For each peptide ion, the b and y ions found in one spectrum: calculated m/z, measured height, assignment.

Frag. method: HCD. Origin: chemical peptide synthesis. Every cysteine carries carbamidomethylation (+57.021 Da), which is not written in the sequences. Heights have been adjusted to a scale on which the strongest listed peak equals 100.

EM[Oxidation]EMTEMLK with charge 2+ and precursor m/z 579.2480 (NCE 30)
147.113 42 y1+
260.197 24 y2+
277.085 13 b2+
391.237 28 y3+
406.128 3 b3+
514.727 7 y8++
520.280 26 y4+
621.328 78 y5+
752.368 48 y6+
881.411 100 y7+

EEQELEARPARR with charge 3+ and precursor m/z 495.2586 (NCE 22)
175.119 4 y1+
250.159 2 y4++
259.092 17 b2+
328.209 3 y5++
363.728 21 y6++
387.151 4 b3+
428.249 33 y7++
484.791 53 y8++
493.233 4 b8++
499.310 8 y4+
516.194 3 b4+
549.312 64 y9++
613.342 100 y10++
655.328 4 b11++
677.863 7 y11++
758.320 1 b6+

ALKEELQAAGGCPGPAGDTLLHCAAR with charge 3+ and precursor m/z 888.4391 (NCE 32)
175.119 13 y1+
185.128 3 b2+
246.156 4 y2+
307.645 8 y5++
313.223 4 b3+
317.193 9 y3+
364.187 3 y6++
406.729 1 b7++
420.729 1 y7++
442.266 13 b4+
471.253 6 y8++
477.224 30 y4+
506.277 1 b10++
528.766 1 y9++
557.277 8 y10++
571.309 15 b5+
592.796 3 y11++
614.283 46 y5+
614.803 1 b12++
641.322 40 y12++
669.833 16 y13++
684.393 11 b6+
718.359 100 y14++
727.367 27 y6+
798.375 7 y15++
804.396 2 b17++
812.451 9 b7+
826.885 3 y16++
840.451 14 y7+
855.396 10 y17++
883.488 9 b8+
890.914 10 y18++
926.433 10 y19++
941.499 25 y8+
954.525 8 b9+
990.462 5 y20++
1011.547 3 b10+
1047.004 3 y21++
1056.526 11 y9+
1068.568 5 b11+
1111.526 2 y22++
1113.547 31 y10+
1176.047 4 y23++
1184.584 11 y11+
1228.599 10 b12+
1240.094 2 y24++
1281.637 25 y12+
1338.658 16 y13+
1382.673 3 b14+
1435.711 29 y14+
1709.785 2 y17+

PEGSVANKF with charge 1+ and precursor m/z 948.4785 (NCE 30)
227.103 55 b2+
284.124 60 b3+
371.156 71 b4+
408.224 44 y3+
470.225 79 b5+
479.261 66 y4+
541.262 93 b6+
655.305 53 b7+
722.383 64 y7+
783.400 100 b8+

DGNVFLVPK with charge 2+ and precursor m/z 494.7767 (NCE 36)
147.113 12 y1+
173.056 11 b2+
244.166 100 y2+
287.099 20 b3+
343.234 10 y3+
386.167 4 b4+
456.318 5 y4+
603.386 10 y5+
702.455 2 y6+

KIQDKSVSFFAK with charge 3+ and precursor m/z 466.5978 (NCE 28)
147.113 33 y1+
218.150 28 y2+
242.186 6 b2+
300.163 2 y5++
307.187 2 b5++
349.697 3 y6++
350.703 11 b6++
365.218 25 y3+
370.245 8 b3+
393.213 2 y7++
400.237 9 b7++
443.753 2 b8++
457.261 13 y8++
485.272 24 b4+
512.287 23 y4+
514.774 7 y9++
517.287 6 b9++
578.803 25 y10++
590.822 3 b10++
599.319 100 y5+
613.367 23 b5+
626.340 7 b11++
635.346 55 y11++
698.387 28 y6+
700.399 6 b6+
785.419 31 y7+
799.467 2 b7+
913.514 3 y8+
1028.541 7 y9+
1033.568 2 b9+

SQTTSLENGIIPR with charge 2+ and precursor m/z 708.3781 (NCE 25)
175.119 6 y1+
216.098 72 b2+
272.172 100 y2+
317.146 21 b3+
385.256 47 y3+
418.193 4 b4+
498.340 4 y4+
499.785 2 y9++
505.225 5 b5+
555.361 17 y5+
600.833 11 y11++
618.309 4 b6+
664.862 2 y12++
669.404 33 y6+
747.352 4 b7+
798.447 56 y7+
861.395 2 b8+
911.531 39 y8+
918.416 5 b9+
998.563 61 y9+
1031.500 11 b10+
1099.611 61 y10+
1144.584 10 b11+
1200.658 96 y11+

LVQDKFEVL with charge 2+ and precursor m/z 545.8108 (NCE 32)
132.102 64 y1+
213.160 61 b2+
231.170 27 y2+
341.218 10 b3+
430.729 15 b7++
456.245 7 b4+
489.269 3 y8++
584.340 8 b5+
635.376 15 y5+
750.403 23 y6+
860.451 100 b7+
878.462 45 y7+
959.520 14 b8+
977.530 9 y8+

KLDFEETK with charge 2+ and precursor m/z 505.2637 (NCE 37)
147.113 50 y1+
242.186 10 b2+
248.160 100 y2+
357.213 10 b3+
377.203 24 y3+
504.282 8 b4+
506.246 16 y4+
633.324 8 b5+
653.314 26 y5+
762.367 4 b6+
768.341 42 y6+
863.415 6 b7+
881.425 34 y7+

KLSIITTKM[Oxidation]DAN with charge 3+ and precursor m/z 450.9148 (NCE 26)
133.061 100 y1+
204.098 3 y2+
242.186 7 b2+
328.721 5 b6++
329.218 5 b3+
348.155 2 y6++
398.679 5 y7++
442.302 100 b4+
466.160 5 y4+
516.810 3 b9++
555.386 49 b5+
574.323 43 b10++
594.255 16 y5+
609.842 12 b11++
656.434 10 b6+
695.303 26 y6+
757.482 5 b7+
796.351 37 y7+
885.577 6 b8+

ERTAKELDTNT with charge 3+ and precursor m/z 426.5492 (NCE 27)
120.066 88 y1+
293.669 7 b5++
358.190 32 b6++
387.199 15 b3+
414.732 29 b7++
458.236 52 b4+
472.246 100 b8++
522.770 50 b9++
579.791 51 b10++
586.331 29 b5+
715.373 13 b6+

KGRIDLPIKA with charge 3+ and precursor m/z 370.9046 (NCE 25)
214.647 13 y4++
218.150 38 y2+
285.672 18 b5++
331.234 5 y3+
342.214 25 b6++
390.740 100 b7++
428.287 28 y4+
447.282 55 b8++
491.806 57 y9++
511.329 3 b9++
541.371 13 y5+
570.336 8 b5+
683.420 15 b6+
893.557 7 b8+

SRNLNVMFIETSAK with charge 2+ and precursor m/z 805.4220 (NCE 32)
147.113 64 y1+
218.150 47 y2+
244.140 13 b2+
305.182 45 y3+
406.230 57 y4+
408.213 16 b7++
471.267 7 b4+
481.747 26 b8++
535.272 29 y5+
538.289 10 b9++
585.310 12 b5+
602.811 12 b10++
648.356 15 y6+
684.379 33 b6+
795.425 19 y7+
815.419 62 b7+
926.465 16 y8+
962.488 100 b8+
1075.572 44 b9+
1139.577 8 y10+
1204.614 72 b10+
1305.662 17 b11+
1366.703 8 y12+
1392.694 15 b12+
1463.731 35 b13+